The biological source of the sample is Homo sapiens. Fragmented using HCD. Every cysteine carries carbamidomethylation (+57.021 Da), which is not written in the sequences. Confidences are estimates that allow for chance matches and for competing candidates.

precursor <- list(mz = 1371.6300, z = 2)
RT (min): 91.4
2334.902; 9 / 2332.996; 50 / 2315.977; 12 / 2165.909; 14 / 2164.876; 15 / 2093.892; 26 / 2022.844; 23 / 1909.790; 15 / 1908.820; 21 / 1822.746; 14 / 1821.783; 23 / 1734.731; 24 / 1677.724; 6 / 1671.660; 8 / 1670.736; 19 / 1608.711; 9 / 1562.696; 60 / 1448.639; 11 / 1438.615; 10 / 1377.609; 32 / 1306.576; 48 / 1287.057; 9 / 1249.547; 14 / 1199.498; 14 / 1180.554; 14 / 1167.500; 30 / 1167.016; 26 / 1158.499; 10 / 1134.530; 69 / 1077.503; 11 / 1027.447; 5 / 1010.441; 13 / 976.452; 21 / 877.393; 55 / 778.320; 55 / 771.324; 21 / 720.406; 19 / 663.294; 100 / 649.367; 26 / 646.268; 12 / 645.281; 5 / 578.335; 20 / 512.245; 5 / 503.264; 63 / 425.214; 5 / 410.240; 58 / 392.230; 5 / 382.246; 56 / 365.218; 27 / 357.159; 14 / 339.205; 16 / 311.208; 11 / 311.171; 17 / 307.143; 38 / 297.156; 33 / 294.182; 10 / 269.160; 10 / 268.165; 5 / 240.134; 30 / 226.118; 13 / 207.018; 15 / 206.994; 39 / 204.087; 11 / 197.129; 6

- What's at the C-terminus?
  Residue: lysine (K).

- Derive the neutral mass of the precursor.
  Applying (m/z − 1.00728) × 2 yields 2741.245 Da.

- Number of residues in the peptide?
  30 residues.

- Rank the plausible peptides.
  - LGPAAPAAANSSGDGGAAGDGTVVDCPVCK	confident, 99%

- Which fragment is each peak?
  197.13 internal PV, 226.12 internal GPA, 240.13 internal PAA, 268.17 b3, 297.16 internal GPAA, 307.14 y2, 311.17 internal AAPA, 311.21 a4, 339.21 b4, 357.16 internal CPV, 382.25 a5, 392.23 b5-H2O, 410.24 b5, 425.21 internal PAAAN, 503.26 y4, 512.25 internal PAAANS, 578.34 b7, 646.27 y5-NH3, 649.37 b8, 663.29 y5, 720.41 b9, 778.32 y6, 877.39 y7, 976.45 y8, 1077.50 y9, 1134.53 y10, 1158.50 y25-NH3²⁺, 1167.02 y25²⁺, 1180.55 b14, 1249.55 y11, 1306.58 y12, 1377.61 y13, 1448.64 y14, 1562.70 y16, 1608.71 b20, 1677.72 y17, 1734.73 y18, 1821.78 y19, 1908.82 y20, 2022.84 y21, 2093.89 y22, 2315.98 y25-NH3, 2333.00 y25

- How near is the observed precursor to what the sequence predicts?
  The mass error is +2.5 ppm, as the calculated m/z is 1371.6265.

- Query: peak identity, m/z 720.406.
  For m/z 720.406, the assignment is b9: the first 9 residues (LGPAAPAAA), charge 1+.

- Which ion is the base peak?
  m/z 663.294 corresponds to y5, i.e. the last 5 residues (CPVCK), charge 1+.